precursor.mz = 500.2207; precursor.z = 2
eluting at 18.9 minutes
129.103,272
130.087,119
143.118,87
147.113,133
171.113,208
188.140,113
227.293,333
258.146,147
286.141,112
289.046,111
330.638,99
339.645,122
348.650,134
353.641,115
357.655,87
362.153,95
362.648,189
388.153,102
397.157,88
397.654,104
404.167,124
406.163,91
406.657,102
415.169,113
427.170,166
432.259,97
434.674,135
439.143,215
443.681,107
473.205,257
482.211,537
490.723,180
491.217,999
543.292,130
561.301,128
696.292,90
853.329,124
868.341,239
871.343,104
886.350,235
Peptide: LGDEEREK and an aluminium ion in place of three protons (+23.958 Da), position not fixed by the fragments - tentative or IGDEEREK with an aluminium ion in place of three protons (+23.958 Da); the site is not settled - tentative
Observed mass: 998.427 Da
Assigned peaks (top candidate): y1 at 147.11; y3 at 432.26; y4 at 561.30; y5^2+ at 357.66; y6^2+ at 415.17; y7 at 886.35; y7^2+ at 443.68; b2 at 171.11; b3 at 286.14; b4 at 439.14; b6^2+ at 362.65; b7 at 853.33; b7^2+ at 427.17; y1-18 at 129.10; y1-17 at 130.09; y4-18 at 543.29; y5-18 at 696.29; y5-18^2+ at 348.65; y6-18^2+ at 406.16; y6-17^2+ at 406.66; y7-18 at 868.34; y7-18^2+ at 434.67; b6-18^2+ at 353.64; a2 at 143.12; a3 at 258.15; precursor-18^2+ at 491.22

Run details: Sample origin: Arabidopsis thaliana. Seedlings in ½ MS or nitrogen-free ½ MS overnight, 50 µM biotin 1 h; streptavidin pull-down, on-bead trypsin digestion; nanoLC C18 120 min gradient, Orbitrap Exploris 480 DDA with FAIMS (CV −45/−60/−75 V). Conditions of this sample: strain: Col-0; material: seedlings, 7-day-old; extract: streptavidin pull-down of biotinylated proteins, on-bead trypsin digest. The proteins had been digested by trypsin. Mass spectrometer Orbitrap Exploris 480, fragmentation HCD.